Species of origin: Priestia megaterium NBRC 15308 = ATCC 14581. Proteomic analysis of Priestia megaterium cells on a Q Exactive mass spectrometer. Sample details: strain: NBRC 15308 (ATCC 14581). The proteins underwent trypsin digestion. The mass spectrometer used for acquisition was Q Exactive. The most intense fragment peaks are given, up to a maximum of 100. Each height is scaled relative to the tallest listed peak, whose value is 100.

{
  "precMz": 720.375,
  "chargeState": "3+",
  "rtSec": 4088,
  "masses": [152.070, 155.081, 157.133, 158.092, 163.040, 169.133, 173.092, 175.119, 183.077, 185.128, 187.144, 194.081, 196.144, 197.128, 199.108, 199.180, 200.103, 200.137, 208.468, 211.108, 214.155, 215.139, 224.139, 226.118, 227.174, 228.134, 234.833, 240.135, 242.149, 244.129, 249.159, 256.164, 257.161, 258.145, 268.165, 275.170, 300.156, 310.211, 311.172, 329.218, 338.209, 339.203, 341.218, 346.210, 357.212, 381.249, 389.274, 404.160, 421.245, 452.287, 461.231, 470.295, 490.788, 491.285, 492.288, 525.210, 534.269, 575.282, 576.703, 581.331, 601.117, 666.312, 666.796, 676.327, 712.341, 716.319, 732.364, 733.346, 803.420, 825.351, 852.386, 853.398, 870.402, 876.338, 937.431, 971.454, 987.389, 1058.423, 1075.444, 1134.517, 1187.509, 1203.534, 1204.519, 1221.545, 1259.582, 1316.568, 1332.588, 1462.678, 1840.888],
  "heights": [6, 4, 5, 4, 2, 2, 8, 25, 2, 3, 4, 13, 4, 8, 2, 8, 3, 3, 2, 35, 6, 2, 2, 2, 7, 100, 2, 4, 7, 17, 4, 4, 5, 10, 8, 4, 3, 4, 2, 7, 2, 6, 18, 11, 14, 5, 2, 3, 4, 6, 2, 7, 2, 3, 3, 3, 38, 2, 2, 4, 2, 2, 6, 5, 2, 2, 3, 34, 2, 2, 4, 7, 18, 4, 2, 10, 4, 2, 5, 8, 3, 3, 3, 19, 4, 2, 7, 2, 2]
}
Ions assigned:
m/z 275.170: y(2) +QK
m/z 346.210: y(3) +A
m/z 461.231: y(4) +D
m/z 575.282: y(5) +N
m/z 676.327: y(6) +T
m/z 733.346: y(7) +G
m/z 870.402: y(8) +H
m/z 971.454: y(9) +T
m/z 1134.517: y(10) +Y
m/z 1221.545: y(11) +S
m/z 1462.678: y(13) +LQ
m/z 853.398: y(16)++ +TAA
m/z 228.134: b(2) +VQ
m/z 341.218: b(3) +I
m/z 257.161: y(2)-H2O
m/z 258.145: y(2)-NH3
m/z 716.319: y(7)-NH3
m/z 852.386: y(8)-H2O
m/z 1203.534: y(11)-H2O
m/z 1204.519: y(11)-NH3
m/z 1332.588: y(12)-NH3
m/z 666.312: y(12)-H2O++
m/z 666.796: y(12)-NH3++
m/z 211.108: b(2)-NH3
m/z 200.137: a(2)
m/z 155.081: TA-H2O internal
m/z 157.133: AL-CO internal
m/z 173.092: TA internal
m/z 185.128: AL internal
m/z 187.144: LT-CO internal
m/z 197.128: LT-H2O internal
m/z 199.180: IL-CO internal
m/z 200.103: AQ internal
m/z 214.155: QI-CO internal
m/z 215.139: LT internal
m/z 226.118: TAA-H2O internal
m/z 227.174: IL internal
m/z 242.149: QI internal
m/z 244.129: TAA internal
m/z 256.164: AAL internal
m/z 357.212: LTAA internal
Call: VQILTAALQSYTHGTNDAQK (99%)
Formula: C93H151N27O32
Share of listed intensity explained: 65%
Organism: Priestia megaterium